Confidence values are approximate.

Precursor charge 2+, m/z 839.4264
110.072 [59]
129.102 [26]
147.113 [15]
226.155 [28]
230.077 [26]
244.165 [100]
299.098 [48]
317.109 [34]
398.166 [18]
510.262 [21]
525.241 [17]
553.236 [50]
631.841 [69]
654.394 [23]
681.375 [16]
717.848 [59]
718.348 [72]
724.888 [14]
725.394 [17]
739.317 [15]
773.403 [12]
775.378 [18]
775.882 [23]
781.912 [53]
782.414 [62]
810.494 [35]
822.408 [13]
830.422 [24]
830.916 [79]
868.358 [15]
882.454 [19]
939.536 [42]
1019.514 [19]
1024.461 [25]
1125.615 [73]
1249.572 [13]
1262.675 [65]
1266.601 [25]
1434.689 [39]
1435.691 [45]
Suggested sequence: DNSVHWERPQK(+57.02)PK
P(correct): 90%
Formula: C73H112N24O22; Theoretical neutral mass: 1676.8383 Da; Bond coverage: 11 of 12; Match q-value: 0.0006; From protein: Alpha-2-macroglobulin (A2M, P01023); Protein positions: 1178-1190; Protein's organism: Homo sapiens; Precursor neutral mass: 1676.838 Da
Peak annotations:
244.165	y2
830.916	precursor-NH3 2+
1125.615	y8
718.348	b11 2+ isotope
631.841	y9 2+
1262.675	y9
782.414	y12 2+ isotope
717.848	b11 2+
110.072	immonium H
781.912	y12 2+
553.236	b5
299.098	b3-H2O
1435.691	b11 isotope
939.536	y7
1434.689	b11
810.494	y6
317.109	b3
226.155	y2-H2O
129.102	y1-H2O
230.077	b2
1024.461	b8
830.422	precursor-H2O 2+
654.394	y5
398.166	b4-H2O
725.394	y11 2+ isotope
525.241	a5
681.375	y10 2+
147.113	y1
739.317	b6
868.358	b7
724.888	y11 2+
1249.572	b10
773.403	y12-NH3 2+

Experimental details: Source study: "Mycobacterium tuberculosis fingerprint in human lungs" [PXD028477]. Organisms in this study: Homo sapiens and Mycobacterium tuberculosis H37Rv. Sample details: material: exhaled breath condensate; extract: total protein, trypsin digest. Protein cleavage by trypsin. Instrument of acquisition: Q Exactive HF-X.